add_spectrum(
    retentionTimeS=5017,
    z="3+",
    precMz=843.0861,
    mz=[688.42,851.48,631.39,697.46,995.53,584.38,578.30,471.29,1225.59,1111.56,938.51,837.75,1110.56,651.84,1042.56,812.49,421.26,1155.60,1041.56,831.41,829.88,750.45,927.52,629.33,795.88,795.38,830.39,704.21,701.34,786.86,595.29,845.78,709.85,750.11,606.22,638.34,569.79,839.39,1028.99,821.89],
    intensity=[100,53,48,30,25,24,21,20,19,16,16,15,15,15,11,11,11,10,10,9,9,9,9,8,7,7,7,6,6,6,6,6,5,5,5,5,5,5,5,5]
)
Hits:
- K[+57.0215]SVAALLDDANFDDGSYGPLFVR: 30%
- other: 70%
Precursor neutral mass: 2526.236 Da
Peaks accounted for:
| m/z | ion |
|---|---|
| 421.26 | y3 |
| 569.79 | b11-NH3++ |
| 578.30 | b11++ |
| 631.39 | y5 |
| 651.84 | b12++ |
| 688.42 | y6 |
| 786.86 | b15-NH3++ |
| 795.38 | b15++ |
| 795.88 | b15++ iso1 |
| 829.88 | b16-H2O++ |
| 851.48 | y7 |
| 938.51 | y8 |
| 995.53 | y9 |
| 1041.56 | b10 |
| 1042.56 | b10 iso1 |
| 1110.56 | y10 |
| 1111.56 | y10 iso1 |
| 1155.60 | b11 |
| 1225.59 | y11 |

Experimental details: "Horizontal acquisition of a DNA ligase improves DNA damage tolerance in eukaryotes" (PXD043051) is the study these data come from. The sample was taken from Adineta vaga. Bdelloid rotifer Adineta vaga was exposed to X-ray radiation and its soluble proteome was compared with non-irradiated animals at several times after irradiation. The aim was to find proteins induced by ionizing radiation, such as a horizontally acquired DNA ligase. Digestion of the proteins employed trypsin. Mass spectrometer used: timsTOF Pro.